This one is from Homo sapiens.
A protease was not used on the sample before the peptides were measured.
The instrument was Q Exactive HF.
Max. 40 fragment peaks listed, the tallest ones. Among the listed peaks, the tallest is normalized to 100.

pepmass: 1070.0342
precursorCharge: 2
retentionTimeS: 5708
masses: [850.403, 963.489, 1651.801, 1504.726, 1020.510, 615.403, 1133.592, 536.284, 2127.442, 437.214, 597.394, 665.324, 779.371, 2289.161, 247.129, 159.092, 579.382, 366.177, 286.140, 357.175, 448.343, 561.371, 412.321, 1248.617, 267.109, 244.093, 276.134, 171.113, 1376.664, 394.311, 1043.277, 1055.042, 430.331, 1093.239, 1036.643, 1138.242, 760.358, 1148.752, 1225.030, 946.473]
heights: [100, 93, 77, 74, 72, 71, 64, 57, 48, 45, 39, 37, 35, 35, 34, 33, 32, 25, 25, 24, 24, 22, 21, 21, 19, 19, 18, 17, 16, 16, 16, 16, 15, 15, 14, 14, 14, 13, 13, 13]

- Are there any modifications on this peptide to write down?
  Affirmative: acetylation on the N-terminus.

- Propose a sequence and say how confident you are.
  (ac)-SHVAVENALGLDQQFAGLDL - 90%

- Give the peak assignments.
  850.403 [b8] | 963.489 [b9] | 1651.801 [b15] | 1504.726 [b14] | 1020.510 [b10] | 1133.592 [b11] | 536.284 [b5] | 437.214 [b4] | 665.324 [b6] | 779.371 [b7] | 247.129 [y2] | 366.177 [b3] | 286.140 [internal GLD] | 357.175 [internal LDQ] | 1248.617 [b12] | 267.109 [b2] | 244.093 [internal EN] | 276.134 [internal QF] | 171.113 [internal VA]

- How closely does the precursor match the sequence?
  By calculation the m/z is 1070.0395, which means an error of -4.9 ppm.

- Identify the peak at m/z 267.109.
  For m/z 267.109, the assignment is b2: the first 2 residues (SH), charge 1+.

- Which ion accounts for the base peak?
  The peak at m/z 850.403 is the ion b8, which here means the first 8 residues (SHVAVENA), charge 1+.